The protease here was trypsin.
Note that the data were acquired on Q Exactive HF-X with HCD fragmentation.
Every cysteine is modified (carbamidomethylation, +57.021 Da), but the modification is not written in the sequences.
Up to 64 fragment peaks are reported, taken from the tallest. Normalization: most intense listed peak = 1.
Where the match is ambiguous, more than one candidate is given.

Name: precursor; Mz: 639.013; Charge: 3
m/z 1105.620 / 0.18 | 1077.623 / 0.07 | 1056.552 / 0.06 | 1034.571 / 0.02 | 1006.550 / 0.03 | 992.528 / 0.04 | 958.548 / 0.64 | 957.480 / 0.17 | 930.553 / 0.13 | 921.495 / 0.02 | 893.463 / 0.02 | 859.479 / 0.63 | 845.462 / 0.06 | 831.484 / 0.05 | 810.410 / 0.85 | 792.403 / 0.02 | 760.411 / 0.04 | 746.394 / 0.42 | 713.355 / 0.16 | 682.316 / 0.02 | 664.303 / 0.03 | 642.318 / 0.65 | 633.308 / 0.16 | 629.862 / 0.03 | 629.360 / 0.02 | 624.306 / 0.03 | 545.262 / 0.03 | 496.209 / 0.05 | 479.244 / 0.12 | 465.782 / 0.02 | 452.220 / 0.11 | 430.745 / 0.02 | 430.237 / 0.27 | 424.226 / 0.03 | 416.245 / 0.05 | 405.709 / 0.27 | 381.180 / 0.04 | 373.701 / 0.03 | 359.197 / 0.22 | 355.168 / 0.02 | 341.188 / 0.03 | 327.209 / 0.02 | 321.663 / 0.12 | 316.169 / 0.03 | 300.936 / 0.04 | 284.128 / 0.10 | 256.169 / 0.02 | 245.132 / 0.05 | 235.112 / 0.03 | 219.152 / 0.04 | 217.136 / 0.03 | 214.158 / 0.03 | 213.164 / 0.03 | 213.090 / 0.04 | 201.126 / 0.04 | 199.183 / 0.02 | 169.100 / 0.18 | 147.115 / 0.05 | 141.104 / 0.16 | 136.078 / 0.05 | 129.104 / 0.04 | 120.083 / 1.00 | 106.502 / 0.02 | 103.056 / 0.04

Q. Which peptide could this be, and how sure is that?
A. VDRFDIIVFPAPDAPDK (high)

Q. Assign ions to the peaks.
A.
120.08: imm. F
129.10: y1-H2O
141.10: internal-PA-CO
147.12: y1
169.10: internal-PA
213.09: internal-PD
213.16: internal-IV
217.14: internal-FP-CO
245.13: internal-FP
284.13: internal-APD
316.17: internal-FPA
321.66: y6++
341.19: y3-H2O
355.17: internal-APDA
359.20: y3
373.70: b6++
381.18: internal-PAPD
405.71: y8++
430.24: y4
452.22: internal-PAPDA
479.24: y9++
496.21: internal-PDAPD
545.26: y5
624.31: y6-H2O
633.31: b5
642.32: y6
713.36: y7
746.39: b6
792.40: y8-H2O
810.41: y8
831.48: a7
859.48: b7
930.55: a8
957.48: y9
958.55: b8
1056.55: y10
1077.62: a9
1105.62: b9

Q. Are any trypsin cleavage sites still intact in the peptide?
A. Missed cleavages: 1; C-terminal to R3.

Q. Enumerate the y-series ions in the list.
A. y1, y3, y4, y5, y6, y7, y8, y9 and y10.

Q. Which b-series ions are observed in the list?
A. b5, b6, b7, b8 and b9.

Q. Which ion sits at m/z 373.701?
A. For m/z 373.701, the assignment is b6++: the first 6 residues (VDRFDI), charge 2+.